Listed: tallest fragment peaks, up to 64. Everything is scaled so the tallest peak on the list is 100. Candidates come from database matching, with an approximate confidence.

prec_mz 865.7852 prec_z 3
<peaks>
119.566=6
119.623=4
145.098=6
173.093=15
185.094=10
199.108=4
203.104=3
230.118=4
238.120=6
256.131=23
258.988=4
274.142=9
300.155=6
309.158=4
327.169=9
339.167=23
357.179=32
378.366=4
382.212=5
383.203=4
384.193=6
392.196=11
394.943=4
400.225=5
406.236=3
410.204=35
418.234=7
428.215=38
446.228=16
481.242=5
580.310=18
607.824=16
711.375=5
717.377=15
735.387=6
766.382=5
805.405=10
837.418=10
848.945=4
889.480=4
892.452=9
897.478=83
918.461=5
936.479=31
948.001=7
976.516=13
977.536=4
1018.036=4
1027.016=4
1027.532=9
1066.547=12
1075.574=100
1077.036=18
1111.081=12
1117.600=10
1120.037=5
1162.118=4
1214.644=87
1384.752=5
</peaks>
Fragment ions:
y4 406.236
y8 805.405
y9 +S 892.452
y11 +PK 1117.600
y12 +P 1214.644
y12++ 607.824
y14 +AV 1384.752
y17++ +PSQ 848.945
y18++ +P 897.478
y19++ +T 948.001
y20++ +G 976.516
y22++ +PT 1075.574
y23++ +A 1111.081
b2 +TA 173.093
b3 +T 274.142
b5 +TA 446.228
y21-H2O++ 1018.036
y22-H2O++ 1066.547
b3-H2O 256.131
b4-H2O 357.179
b5-H2O 428.215
a2 145.098
a5 418.234
int. PS 185.094
int. PT 199.108
int. TT 203.104
int. APTG 327.169
int. PSQA 384.193
int. KSPS 400.225
int. PPSQ 410.204
int. PPSQA 481.242
int. PPSQAV 580.310
Best candidate: TATTAPTGTPPSQAVPPKSPSSQSATK
Reliability: almost certain
PTMs: none
Formula: C110H183N31O41
Theoretical neutral mass: 2594.3188 Da
Mass error: +5.8 ppm
Matched intensity: 75%
Cleavages seen: 14 of 26
Protein match: Sporulation and spore germination (DEACI_1291, A0A8S0Y0U3)
Location: 38-64
Neutral mass: 2594.334 Da
Order taken from the database: T1-A2, P6-T7, P11-Q13, A14-V15, P17-K18, P20-Q23, S24-K27

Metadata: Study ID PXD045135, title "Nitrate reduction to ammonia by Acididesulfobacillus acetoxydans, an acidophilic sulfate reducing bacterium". In terms of species, the sample is from Acididesulfobacillus acetoxydans. Conditions of this sample: strain: DSM 29876; material: cells; medium: anoxic basal medium with glycerol and yeast extract; time: mid-exponential phase; treatment: nitrate as electron acceptor (20 mM nitrate). The peptides result from digestion with trypsin. Precursors were fragmented using HCD; instrument: Orbitrap Exploris 480.